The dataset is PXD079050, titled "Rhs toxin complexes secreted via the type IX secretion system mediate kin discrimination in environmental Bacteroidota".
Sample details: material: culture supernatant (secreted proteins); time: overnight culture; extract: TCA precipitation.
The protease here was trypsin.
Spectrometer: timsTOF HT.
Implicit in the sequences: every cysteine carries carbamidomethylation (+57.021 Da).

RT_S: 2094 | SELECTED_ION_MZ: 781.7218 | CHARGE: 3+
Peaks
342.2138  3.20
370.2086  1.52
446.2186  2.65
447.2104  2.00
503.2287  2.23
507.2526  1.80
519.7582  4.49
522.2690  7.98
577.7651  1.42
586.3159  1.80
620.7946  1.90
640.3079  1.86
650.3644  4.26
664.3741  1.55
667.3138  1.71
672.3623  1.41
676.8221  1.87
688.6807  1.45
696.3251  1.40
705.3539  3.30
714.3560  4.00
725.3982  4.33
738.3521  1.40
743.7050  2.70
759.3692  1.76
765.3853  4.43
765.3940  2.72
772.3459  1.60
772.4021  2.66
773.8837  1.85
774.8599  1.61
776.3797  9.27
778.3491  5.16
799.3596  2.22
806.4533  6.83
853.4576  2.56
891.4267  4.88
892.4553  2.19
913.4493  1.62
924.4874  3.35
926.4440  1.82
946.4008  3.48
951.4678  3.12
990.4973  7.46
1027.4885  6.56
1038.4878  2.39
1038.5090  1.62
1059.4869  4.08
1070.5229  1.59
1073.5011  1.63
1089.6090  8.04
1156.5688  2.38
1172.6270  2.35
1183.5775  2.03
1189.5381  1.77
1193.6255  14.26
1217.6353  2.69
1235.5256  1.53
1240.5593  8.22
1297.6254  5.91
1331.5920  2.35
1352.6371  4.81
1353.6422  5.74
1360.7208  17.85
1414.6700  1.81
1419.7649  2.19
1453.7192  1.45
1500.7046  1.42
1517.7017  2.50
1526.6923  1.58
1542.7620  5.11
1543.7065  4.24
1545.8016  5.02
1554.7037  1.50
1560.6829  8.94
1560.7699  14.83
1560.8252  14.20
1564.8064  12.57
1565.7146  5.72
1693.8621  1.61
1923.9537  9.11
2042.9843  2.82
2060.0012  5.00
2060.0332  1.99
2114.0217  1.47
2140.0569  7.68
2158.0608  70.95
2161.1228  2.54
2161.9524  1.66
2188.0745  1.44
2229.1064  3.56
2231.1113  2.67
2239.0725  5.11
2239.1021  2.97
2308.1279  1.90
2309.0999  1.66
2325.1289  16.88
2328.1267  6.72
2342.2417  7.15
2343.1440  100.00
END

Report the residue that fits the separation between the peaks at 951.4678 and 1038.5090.
A residue mass of 87.0320, that of serine (S), matches the observed gap of 87.0412.

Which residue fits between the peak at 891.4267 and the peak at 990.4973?
Subtraction gives 99.0706, which matches the residue mass of valine (V) (99.0684).

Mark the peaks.
ion	m/z
b8++	446.2186
b5-H2O	503.2287
y8++	519.7582
y4	522.2690
y10++	620.7946
y5	650.3644
y19+++	743.7050
y6	765.3853
b7	778.3491
b8	891.4267
y7	951.4678
b9	990.4973
y8	1038.5090
y18-H2O++	1070.5229
b11-H2O	1172.6270
y10	1240.5593
y11	1353.6422
b14-H2O	1560.7699
y14	1693.8621
y16	1923.9537
y17-H2O	2042.9843
y18-H2O	2140.0569
y18	2158.0608
y19	2229.1064
precursor	2343.1440

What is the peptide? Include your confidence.
NAPHTEQLVISDSWDKPYSR, probability 0.99